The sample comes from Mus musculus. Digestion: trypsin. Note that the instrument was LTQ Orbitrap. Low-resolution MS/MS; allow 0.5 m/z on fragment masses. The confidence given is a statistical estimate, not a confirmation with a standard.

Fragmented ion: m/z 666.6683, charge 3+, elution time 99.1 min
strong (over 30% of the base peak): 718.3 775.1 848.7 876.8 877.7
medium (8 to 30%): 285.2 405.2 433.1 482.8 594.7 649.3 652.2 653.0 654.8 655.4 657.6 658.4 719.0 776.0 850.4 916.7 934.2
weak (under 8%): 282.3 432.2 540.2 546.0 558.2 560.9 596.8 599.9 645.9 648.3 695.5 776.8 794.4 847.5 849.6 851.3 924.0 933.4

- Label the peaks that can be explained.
  y2 +TR(+6) = 282.3; y4 +FE = 558.2; y5 +H = 695.5; y8^2 +GIV = 482.8; y10^2 +ID = 596.8; y12^2 +DQ = 718.3; y13^2 +I = 775.1; y14^2 +F = 848.7; y15^2 +G = 876.8; y16^2 +N = 934.2; b3-18 = 285.2; b4-18 = 432.2; b4-17 = 433.1; b15-17^2 or b15-18^2 = 850.4

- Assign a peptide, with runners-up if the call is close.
  1) MNGFIDQIDGIVHFETR(+6) (99%)

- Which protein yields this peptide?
  COP9 signalosome complex subunit 4 (Cops4, O88544), residues 348 to 364.

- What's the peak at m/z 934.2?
  It is y16^2 at m/z 934.2: the last 16 residues (NGFIDQIDGIVHFETR), charge 2+.

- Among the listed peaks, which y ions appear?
  y2, y4, y5, y8, y10, y12, y13, y14, y15 and y16.

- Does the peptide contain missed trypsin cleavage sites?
  No site was missed.